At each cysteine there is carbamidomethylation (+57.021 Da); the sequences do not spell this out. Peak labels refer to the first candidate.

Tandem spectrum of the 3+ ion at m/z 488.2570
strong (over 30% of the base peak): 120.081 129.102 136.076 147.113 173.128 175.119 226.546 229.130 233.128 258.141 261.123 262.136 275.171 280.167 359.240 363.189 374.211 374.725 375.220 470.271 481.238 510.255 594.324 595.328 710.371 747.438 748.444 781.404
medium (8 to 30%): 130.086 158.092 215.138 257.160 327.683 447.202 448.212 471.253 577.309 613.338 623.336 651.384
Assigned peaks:
120.08 imm. F
129.10 y1-H2O
130.09 y1-NH3
136.08 imm. Y
147.11 y1
262.14 y2
363.19 y3
510.26 y4
577.31 y11-H2O++
623.34 y5
710.37 y6
781.40 y7
Peptide call: YKFSGVASLFTDK
Estimated confidence: confident, 99%
Other candidates: none
Mods: none
Elemental formula: C69H103N15O20
Theoretical neutral mass: 1461.7504 Da
Intensity explained: 31%
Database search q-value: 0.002
Taxon: Fervidobacterium pennivorans
Observed mass: 1461.749 Da

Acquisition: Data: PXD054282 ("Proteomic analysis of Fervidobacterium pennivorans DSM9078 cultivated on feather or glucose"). The sample is from Fervidobacterium pennivorans DSM 9078. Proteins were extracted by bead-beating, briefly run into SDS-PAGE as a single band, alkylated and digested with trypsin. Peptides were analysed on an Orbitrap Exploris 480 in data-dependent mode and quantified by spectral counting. Recorded for this sample: strain: DSM 9078; genome: CP003260. Proteins were proteolysed with trypsin. Data acquired on Orbitrap Exploris 480.